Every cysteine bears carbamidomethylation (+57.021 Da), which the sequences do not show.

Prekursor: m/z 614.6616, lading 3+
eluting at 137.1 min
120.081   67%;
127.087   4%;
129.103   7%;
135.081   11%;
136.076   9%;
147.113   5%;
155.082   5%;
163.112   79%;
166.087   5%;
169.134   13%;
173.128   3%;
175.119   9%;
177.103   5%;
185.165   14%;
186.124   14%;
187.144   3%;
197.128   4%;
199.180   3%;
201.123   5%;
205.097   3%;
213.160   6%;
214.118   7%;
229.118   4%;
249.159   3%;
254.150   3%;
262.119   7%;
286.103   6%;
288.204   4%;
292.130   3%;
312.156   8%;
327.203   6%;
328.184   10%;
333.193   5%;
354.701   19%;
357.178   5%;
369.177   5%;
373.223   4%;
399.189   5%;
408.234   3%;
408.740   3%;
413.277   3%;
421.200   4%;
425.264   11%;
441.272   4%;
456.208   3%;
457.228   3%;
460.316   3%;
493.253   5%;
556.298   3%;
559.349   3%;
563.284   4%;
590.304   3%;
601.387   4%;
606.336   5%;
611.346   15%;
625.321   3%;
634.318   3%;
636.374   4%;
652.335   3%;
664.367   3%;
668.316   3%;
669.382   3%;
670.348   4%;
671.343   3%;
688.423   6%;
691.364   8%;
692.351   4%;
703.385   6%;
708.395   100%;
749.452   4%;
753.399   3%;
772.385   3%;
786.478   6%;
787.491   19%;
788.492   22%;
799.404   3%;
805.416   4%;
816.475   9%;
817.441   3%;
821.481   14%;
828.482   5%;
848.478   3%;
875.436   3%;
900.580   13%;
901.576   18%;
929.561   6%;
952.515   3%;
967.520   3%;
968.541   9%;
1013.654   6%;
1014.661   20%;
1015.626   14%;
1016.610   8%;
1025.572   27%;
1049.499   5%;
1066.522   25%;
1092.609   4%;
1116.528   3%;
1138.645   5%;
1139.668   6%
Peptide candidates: {"FGPVDSTLGFLPWHIR": "confident, 99%"}
Modified residues: none
Calculated mass: 1840.9624 Da
Precursor mass error: +0.3 ppm
Explained intensity: 37%
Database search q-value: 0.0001
Source protein: Dehydrodolichyl diphosphate synthase complex subunit NUS1 (NUS1, Q96E22)
Residues: 244-259
Neutral mass: 1840.963 Da
Ion assignments: [(175.119, "y1"), (288.204, "y2"), (425.264, "y3"), (611.346, "y4"), (708.395, "y5"), (354.701, "y5^2+"), (821.481, "y6"), (968.541, "y7"), (1025.572, "y8"), (1138.645, "y9"), (205.097, "b2"), (408.234, "y3-NH3"), (691.364, "y5-NH3"), (799.404, "b8-H2O"), (177.103, "a2"), (254.150, "internal-GPV"), (312.156, "internal-PVD"), (369.177, "internal-GPVD"), (399.189, "internal-PVDS"), (421.200, "internal-PWH"), (120.081, "imm(F)")]
Another precursor seems to contribute: VLDLVEVLVTK, 2+, precursor 614.38. Ions: y1 147.113, b2 213.160, b3 328.184, b4 441.272, y4 460.316, b6 669.382, y6 688.423, y7 787.491, y8 900.580

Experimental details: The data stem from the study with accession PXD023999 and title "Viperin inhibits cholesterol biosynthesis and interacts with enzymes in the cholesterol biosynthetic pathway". Sample origin: Homo sapiens. Sample details: strain: HEK293T; material: cells; genotype: 3x-FLAG-viperin overexpression; treatment: anti-FLAG pull-down; extract: anti-FLAG immunoprecipitation. Protein digestion was performed with trypsin. Mass spectrometer: Orbitrap Fusion. Fragmentation method: HCD.